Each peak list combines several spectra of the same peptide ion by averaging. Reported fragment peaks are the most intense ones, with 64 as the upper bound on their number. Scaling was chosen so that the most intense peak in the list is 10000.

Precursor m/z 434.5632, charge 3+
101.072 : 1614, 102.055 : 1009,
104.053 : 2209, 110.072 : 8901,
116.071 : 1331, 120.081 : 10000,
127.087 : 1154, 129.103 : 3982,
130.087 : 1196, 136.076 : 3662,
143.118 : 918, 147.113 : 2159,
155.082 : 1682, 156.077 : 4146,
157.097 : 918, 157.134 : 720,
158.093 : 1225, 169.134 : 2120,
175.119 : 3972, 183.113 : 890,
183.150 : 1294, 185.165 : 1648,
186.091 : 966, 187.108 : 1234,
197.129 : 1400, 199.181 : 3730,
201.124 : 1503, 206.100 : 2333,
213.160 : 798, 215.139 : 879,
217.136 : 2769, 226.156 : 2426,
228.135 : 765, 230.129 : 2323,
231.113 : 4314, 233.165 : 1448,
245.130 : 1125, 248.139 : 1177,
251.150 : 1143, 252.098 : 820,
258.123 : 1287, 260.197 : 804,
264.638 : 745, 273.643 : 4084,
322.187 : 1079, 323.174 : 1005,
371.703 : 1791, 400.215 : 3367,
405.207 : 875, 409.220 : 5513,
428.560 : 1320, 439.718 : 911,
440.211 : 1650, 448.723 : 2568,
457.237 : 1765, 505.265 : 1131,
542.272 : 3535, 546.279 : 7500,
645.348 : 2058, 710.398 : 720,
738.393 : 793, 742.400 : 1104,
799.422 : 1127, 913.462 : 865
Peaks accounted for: 120.081 Imm-F, 110.072 Imm-H, 546.279 y4, 409.220 y3, 273.643 y4^2+, 175.119 y1, 542.272 b5-H2O, 400.215 y7^2+, 448.723 y8-NH3^2+, 169.134 PV-CO internal, 645.348 y5, 371.703 y6^2+, 457.237 y8^2+, 155.082 GP internal, 101.072 a1, 197.129 PV internal, 428.560 precursor-H2O^3+, 258.123 b2-H2O, 158.093 y1-NH3, 248.139 a2, 127.087 GP-CO internal, 505.265 y9-NH3^2+, 799.422 y7, 742.400 y6, 322.187 y2, 323.174 y5^2+, 913.462 y8, 738.393 b7-H2O, 228.135 LN internal, 264.638 y4-H2O^2+
Likeliest peptide: QFLNGPVHSFR, 0.99
Modified residues: none | Chemical formula: C60H88N18O15 | Cleavages seen: 8 of 10 | Organism: Escherichia coli | Order not shown by the fragments: Q1-L3

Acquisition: Sampled organism(s): Escherichia coli. Note that fragmentation was by HCD.